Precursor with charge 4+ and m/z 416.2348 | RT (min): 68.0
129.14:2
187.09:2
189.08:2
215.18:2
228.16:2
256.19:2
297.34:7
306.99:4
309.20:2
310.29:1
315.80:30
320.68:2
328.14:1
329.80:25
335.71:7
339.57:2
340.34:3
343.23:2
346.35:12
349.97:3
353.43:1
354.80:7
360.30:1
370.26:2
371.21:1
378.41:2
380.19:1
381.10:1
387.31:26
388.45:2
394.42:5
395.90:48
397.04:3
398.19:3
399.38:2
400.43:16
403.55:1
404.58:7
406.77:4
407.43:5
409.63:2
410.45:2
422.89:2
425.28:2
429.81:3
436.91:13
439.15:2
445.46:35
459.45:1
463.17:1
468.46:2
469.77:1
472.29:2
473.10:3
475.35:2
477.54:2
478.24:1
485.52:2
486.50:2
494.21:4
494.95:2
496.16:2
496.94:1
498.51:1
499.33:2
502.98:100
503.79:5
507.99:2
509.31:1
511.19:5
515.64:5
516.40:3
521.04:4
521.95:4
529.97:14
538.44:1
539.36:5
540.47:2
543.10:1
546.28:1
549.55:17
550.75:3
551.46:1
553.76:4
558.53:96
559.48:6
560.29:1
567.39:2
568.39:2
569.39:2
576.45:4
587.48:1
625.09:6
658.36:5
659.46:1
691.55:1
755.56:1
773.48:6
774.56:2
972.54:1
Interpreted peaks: {"346.35": "y6(2+)", "395.90": "y7(2+) +V", "445.46": "y8(2+) +V", "502.98": "y9(2+) +D", "576.45": "y10(2+) +F", "625.09": "y11(2+) +P", "511.19": "b5", "658.36": "b6 +F", "387.31": "b7(2+) +D", "436.91": "b8(2+) +V", "486.50": "b9(2+) +V", "529.97": "b10(2+) +S", "329.80": "b6(2+) or y9-H2O(3+)", "659.46": "b6 M+1"}
Plausible peptides: {"VKGEPFDVVSETVKK": 0.99}
Explained intensity: 45%; Bonds covered: 7 of 14; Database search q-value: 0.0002; Protein: UPF0210 protein CD630_26260 (CD630_26260, Q182V9); Protein's organism: Clostridioides difficile; Neutral mass: 1660.910 Da; Order not fixed by the main ion series: V1-E4, E11-K15

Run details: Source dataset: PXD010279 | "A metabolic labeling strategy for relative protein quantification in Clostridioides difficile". In terms of species, the sample is from Clostridioides difficile 630. Sample conditions: strain: 630Δerm; material: cells; extract: cytosolic protein fraction; medium: brain heart infusion (BHI) complex medium; time: late exponential phase; internal standard: 15N-labelled cells grown on 15N-CDCM. enzyme=trypsin. Instrument: LTQ Orbitrap Velos, CID. Fragment tolerance: 0.5 m/z.